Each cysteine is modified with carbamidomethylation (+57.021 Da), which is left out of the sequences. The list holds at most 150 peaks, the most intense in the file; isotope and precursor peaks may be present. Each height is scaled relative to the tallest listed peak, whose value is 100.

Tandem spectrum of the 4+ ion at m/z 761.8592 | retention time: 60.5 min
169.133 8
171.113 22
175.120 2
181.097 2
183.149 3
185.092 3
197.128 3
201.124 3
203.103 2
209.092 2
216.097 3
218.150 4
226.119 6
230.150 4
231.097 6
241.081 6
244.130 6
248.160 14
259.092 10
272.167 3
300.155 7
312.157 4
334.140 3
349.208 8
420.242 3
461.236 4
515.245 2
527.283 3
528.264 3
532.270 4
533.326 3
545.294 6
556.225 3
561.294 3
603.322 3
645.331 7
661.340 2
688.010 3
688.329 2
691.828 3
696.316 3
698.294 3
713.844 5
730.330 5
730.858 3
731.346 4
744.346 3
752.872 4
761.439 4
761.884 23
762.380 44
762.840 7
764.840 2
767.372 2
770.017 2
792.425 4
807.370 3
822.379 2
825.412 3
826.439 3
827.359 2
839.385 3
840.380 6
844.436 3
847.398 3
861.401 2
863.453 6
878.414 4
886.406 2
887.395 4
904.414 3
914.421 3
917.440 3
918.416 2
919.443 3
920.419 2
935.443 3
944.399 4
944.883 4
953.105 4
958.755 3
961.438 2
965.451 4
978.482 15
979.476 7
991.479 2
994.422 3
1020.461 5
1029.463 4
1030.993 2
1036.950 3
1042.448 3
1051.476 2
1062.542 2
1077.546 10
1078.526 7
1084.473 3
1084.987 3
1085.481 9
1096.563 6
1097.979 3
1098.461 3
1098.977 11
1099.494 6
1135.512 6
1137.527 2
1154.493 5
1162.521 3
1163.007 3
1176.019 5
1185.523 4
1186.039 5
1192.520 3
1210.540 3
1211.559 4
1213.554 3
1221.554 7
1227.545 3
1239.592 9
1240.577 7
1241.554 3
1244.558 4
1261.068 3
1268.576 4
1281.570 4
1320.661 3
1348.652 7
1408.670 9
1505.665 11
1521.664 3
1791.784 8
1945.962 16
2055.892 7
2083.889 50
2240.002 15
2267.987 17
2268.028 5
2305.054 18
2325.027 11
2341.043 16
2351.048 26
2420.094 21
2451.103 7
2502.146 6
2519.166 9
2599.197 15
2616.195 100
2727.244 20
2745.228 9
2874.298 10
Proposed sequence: GLEEPVDEDDRIAQEHDRDYELATTK
Estimated confidence: 99%
Other possibilities: nothing close
Modifications: none
Backbone bonds with an ion: 14 of 25
Peak annotations: y2 248.160; y3 349.208; y4 420.242; y5 533.326; y9 1096.563; y11 1348.652; y16 1945.962; y17(2+) 1030.993; y19 2305.054; y20 2420.094; y20(2+) 1210.540; y20(3+) 807.370; y21 2519.166; y21(3+) 840.380; y22 2616.195; y23 2745.228; y24 2874.298; y24(3+) 958.755; b2 171.113; b3 300.155; y2-18 230.150; y12-18(2+) 730.330; y21-17 2502.146; y22-17 2599.197; y23-18 2727.244; internal PVD 312.157; internal PVDED 556.225
Probably mixed in: TTDKVDAFLANEAK, charge 2, m/z 761.89; its peaks: b2 203.103; y2 218.150; y4 461.236; y5 532.270; b5 545.294; y7 792.425; y9 978.482; b10 1062.542

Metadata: Conditions of this sample: organism: Cuerna striata; material: spermatostyles (pooled from several males); extract: SDS-PAGE gel slice, in-gel tryptic digest; fraction: gel slice 3. Enzyme used for proteolysis: trypsin. The mass spectrometer was Orbitrap Fusion Lumos.